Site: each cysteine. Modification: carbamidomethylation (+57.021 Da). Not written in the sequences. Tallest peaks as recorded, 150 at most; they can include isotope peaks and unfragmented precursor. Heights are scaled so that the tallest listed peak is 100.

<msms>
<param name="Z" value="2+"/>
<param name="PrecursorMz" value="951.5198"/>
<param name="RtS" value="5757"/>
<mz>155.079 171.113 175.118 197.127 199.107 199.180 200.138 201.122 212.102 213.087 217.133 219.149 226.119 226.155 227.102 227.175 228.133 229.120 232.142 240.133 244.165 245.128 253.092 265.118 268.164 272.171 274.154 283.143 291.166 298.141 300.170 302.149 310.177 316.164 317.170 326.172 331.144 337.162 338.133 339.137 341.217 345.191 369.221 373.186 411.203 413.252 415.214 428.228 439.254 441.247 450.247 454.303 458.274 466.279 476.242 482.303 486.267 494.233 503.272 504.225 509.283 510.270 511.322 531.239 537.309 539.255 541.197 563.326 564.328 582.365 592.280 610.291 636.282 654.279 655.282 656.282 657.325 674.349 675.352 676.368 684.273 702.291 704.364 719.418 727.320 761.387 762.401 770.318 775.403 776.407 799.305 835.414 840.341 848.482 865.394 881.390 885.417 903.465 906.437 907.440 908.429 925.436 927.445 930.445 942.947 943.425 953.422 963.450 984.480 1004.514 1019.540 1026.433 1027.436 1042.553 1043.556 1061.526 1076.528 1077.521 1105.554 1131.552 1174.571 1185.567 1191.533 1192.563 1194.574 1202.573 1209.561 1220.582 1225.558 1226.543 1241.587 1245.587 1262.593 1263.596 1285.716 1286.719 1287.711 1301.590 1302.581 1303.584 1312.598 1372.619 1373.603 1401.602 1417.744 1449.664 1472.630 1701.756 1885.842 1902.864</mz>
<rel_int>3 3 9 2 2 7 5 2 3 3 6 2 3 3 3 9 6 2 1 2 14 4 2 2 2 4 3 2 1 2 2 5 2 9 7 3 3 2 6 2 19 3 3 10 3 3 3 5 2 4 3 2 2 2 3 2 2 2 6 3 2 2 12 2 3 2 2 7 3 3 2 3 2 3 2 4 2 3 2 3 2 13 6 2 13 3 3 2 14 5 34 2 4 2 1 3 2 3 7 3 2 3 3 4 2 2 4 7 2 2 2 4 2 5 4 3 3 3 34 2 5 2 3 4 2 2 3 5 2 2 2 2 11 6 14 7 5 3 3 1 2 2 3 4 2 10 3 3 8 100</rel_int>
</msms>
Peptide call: IGPFAMPDIIQHAPGLPK
P(correct): 90%
Not ruled out: none found
Calculated mass: 1901.0233 Da
Share of listed intensity explained: 9%
Precursor neutral mass: 1901.025 Da
Order not fixed by the main ion series: I1-G2, F4-A5, P7-Q11, P14-L16, P17-K18
Ions assigned:
mz,ion
244.165,y2
511.322,y5
582.365,y6
719.418,y7
1285.716,y12
171.113,b2
268.164,b3
486.267,b5
226.155,y2-H2O
458.274,a5
1286.719,y12 iso1
Likely also present: LLNLWADISDSHNLYK, 2+, precursor 951.49. Ions: b2 227.175, y2 310.177, b3 341.217, b4 454.303, y6 761.387, y8 963.450, y9 1076.528, y11 1262.593

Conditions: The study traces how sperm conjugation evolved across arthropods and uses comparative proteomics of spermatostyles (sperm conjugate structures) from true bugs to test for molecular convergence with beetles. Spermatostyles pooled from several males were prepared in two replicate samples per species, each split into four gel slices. Spermatostyles microdissected from seminal vesicles, sperm removed, solubilised in Laemmli buffer, separated by SDS-PAGE into 4 slices, in-gel trypsin digestion; nanoLC C18 90 min gradient on Orbitrap Fusion Lumos, data-dependent top-20 CID MS/MS. Conditions of this sample: organism: Cuerna striata; material: spermatostyles (pooled from several males); extract: SDS-PAGE gel slice, in-gel tryptic digest; fraction: gel slice 2. Digestion protease: trypsin. Instrument of acquisition: Orbitrap Fusion Lumos.